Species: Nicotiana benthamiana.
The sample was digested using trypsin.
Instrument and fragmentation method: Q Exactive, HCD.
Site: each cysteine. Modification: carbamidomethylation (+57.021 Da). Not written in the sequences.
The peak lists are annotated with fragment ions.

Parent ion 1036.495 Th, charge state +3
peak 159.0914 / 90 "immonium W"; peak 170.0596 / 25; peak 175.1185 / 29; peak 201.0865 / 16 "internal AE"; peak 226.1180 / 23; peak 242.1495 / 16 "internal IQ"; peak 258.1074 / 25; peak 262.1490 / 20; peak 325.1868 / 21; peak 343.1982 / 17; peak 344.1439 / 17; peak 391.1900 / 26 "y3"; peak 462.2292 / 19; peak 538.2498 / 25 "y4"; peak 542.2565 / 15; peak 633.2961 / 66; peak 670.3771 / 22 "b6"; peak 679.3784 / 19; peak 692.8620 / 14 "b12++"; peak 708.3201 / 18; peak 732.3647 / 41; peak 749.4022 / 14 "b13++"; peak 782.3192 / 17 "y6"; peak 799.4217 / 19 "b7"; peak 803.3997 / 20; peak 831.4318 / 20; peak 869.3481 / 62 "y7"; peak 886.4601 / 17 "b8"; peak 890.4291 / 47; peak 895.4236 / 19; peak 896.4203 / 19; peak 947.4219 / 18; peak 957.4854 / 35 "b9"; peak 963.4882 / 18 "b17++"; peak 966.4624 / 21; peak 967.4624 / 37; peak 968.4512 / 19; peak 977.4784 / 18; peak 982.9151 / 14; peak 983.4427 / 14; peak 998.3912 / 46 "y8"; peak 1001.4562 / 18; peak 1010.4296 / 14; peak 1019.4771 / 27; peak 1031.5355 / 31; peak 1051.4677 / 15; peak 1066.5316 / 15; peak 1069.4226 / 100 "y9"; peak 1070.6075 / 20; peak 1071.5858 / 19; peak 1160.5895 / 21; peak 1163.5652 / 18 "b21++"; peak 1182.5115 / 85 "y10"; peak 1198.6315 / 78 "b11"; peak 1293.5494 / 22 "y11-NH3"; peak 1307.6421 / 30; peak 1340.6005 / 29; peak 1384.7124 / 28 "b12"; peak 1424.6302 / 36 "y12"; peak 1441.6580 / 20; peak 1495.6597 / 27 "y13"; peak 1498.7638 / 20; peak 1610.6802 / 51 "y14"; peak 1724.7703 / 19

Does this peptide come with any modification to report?
Nope.

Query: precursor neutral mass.
3106.463 Da. Working: subtract the proton mass 1.00728 from the m/z, then multiply by 3.

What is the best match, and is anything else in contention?
KIEDAIESAIQWLDANQLAESDEFEDK (prob. 0.99)

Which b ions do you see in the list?
b6, b7, b8, b9, b11, b12, b13, b17 and b21.

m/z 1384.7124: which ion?
m/z 1384.7124: b12, the first 12 residues (KIEDAIESAIQW), charge 1+.

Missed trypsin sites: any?
1 left uncut: after K1.

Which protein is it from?
HSP70 (HSP70, A0A1W5XFS7), residues 575 to 601.